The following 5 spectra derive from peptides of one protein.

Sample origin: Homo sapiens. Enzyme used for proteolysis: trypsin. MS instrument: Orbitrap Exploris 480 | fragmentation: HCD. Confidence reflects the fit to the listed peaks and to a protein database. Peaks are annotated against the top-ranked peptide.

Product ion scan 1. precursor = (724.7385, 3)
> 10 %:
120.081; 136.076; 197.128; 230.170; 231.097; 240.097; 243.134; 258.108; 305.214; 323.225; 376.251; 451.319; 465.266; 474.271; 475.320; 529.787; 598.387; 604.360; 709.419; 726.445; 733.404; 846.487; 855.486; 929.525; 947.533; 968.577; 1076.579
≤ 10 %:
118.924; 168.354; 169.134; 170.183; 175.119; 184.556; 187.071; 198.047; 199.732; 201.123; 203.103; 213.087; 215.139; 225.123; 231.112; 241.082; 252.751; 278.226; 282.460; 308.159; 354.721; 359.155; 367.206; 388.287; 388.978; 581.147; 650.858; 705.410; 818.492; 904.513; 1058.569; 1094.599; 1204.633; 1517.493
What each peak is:
120.081 → immonium F
197.128 → internal LT-H2O
203.103 → internal TE-CO
213.087 → internal TE-H2O
215.139 → internal LT
225.123 → internal EL-H2O
231.097 → internal TE
240.097 → internal EQ-H2O
243.134 → internal EL
258.108 → internal EQ
305.214 → intact tag
359.155 → internal TEQ
376.251 → b_1
451.319 → y_1
475.320 → b_2
598.387 → y_2
604.360 → b_3
705.410 → a_4
709.419 → y_3-NH3
726.445 → y_3
733.404 → b_4
818.492 → a_5
846.487 → b_5
855.486 → y_4
929.525 → b_6-H2O
947.533 → b_6
968.577 → y_5
1058.569 → b_7-H2O
1076.579 → b_7
1204.633 → b_8
Candidates:
- [TMTpro]-AVEELTEQLEQFK[TMTpro] (99%)

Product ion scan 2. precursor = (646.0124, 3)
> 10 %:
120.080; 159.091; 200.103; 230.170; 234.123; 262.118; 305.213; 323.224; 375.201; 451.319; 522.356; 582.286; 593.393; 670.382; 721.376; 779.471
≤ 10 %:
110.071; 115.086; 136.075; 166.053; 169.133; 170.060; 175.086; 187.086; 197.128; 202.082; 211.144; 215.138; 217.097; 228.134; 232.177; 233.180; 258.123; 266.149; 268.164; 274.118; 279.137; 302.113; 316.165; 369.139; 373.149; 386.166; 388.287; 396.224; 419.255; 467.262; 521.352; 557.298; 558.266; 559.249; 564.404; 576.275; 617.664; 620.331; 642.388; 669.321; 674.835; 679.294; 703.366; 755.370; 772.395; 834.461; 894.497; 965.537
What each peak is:
120.080 → immonium F
159.091 → immonium W
169.133 → internal PV-CO
197.128 → internal PV
200.103 → internal AQ
202.082 → internal NS
228.134 → internal IN
234.123 → a_2
258.123 → internal WA
262.118 → b_2
268.164 → internal PVA
274.118 → internal DW-CO
302.113 → internal DW
305.213 → intact tag
373.149 → internal ADW
375.201 → b_3
386.166 → internal AQAD
396.224 → internal PVAQ
451.319 → y_1
467.262 → internal PVAQA
522.356 → y_2
558.266 → b_5-H2O
559.249 → b_5-NH3
576.275 → b_5
582.286 → internal PVAQAD
593.393 → y_3
755.370 → b_7-NH3
772.395 → b_7
779.471 → y_4
894.497 → y_5
965.537 → y_6
Candidates:
- NFINSPVAQADWAAK[TMTpro] (99%)

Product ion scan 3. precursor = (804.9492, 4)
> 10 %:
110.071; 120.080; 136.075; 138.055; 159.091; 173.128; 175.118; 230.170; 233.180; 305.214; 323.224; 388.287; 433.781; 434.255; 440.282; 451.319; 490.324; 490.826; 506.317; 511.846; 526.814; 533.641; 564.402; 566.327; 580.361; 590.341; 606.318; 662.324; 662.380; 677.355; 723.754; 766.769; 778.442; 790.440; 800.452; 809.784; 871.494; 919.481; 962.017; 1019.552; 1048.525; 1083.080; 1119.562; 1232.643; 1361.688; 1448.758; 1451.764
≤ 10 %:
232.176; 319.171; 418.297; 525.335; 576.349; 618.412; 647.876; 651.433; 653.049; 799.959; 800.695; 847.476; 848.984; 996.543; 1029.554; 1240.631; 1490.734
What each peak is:
175.118 → y_1
305.214 → intact tag
319.171 → y_3
433.781 → b_2++
526.814 → b_4++
576.349 → b_7+++
606.318 → y_6
647.876 → b_6++
662.380 → b_9+++
677.355 → y_7
723.754 → b_11+++
766.769 → b_12+++
790.440 → y_8
800.695 → precursor-NH3++++
809.784 → b_13+++
847.476 → b_14+++
919.481 → y_9
962.017 → y_15++
1048.525 → y_10
1083.080 → y_17++
1119.562 → y_11
1232.643 → y_12
1240.631 → y_20++
1361.688 → y_13
1490.734 → y_14
Candidates:
- [TMTpro]-K[TMTpro]Q[Deamidated]ADLEK[TMTpro]EELAEELASSLSGR (99%)

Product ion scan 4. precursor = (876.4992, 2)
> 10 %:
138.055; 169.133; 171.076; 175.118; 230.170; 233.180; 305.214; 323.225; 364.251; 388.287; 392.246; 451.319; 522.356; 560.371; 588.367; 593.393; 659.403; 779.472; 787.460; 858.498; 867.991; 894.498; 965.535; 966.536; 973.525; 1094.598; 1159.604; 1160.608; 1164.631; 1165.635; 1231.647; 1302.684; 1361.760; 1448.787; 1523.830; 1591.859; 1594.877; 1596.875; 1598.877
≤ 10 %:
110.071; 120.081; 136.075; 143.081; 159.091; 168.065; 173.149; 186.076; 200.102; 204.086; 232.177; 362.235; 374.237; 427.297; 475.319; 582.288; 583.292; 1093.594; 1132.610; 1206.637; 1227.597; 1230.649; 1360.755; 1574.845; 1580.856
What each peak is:
143.081 → internal AA
159.091 → immonium W
200.102 → internal AQ
305.214 → intact tag
364.251 → a_1
392.246 → b_1
451.319 → y_1
522.356 → y_2
560.371 → a_3
582.288 → internal PVAQAD
588.367 → b_3
593.393 → y_3
659.403 → b_4
779.472 → y_4
787.460 → b_5
858.498 → b_6
867.991 → precursor-NH3++
894.498 → y_5
965.535 → y_6
973.525 → b_7
1093.594 → y_7
1094.598 → y_7 iso1
1159.604 → b_8
1164.631 → y_8
1230.649 → b_9
1360.755 → y_10
Candidates:
- [TMTpro]-SPVAQADWAAK[TMTpro] (99%)

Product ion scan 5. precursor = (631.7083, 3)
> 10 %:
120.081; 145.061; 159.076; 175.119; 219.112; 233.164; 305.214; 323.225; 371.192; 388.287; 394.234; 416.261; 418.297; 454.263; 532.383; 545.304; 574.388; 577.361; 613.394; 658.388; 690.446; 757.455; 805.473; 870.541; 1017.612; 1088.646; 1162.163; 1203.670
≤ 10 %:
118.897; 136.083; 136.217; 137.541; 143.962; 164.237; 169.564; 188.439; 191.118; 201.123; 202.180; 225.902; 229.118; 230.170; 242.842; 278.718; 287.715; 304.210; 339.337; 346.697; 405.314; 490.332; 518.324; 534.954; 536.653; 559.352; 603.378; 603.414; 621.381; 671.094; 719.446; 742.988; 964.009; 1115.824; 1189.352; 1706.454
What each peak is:
120.081 → immonium F
145.061 → b_2
175.119 → y_1
191.118 → internal AF-CO
201.123 → internal LD-CO
219.112 → internal AF
229.118 → internal LD
305.214 → intact tag
371.192 → internal LEQ
394.234 → b_5-H2O++
416.261 → y_3
490.332 → internal GK[TMTpro]
545.304 → y_4
559.352 → b_3-H2O
577.361 → b_3
603.414 → internal GK[TMTpro]L
658.388 → y_5
690.446 → b_4
757.455 → y_6
805.473 → b_5
870.541 → y_7
1017.612 → y_8
1088.646 → y_9
1203.670 → y_10
Candidates:
- SGK[TMTpro]LDAFLVLEQLR (99%)

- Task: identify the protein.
  Myosin-11 (MYH11, P35749).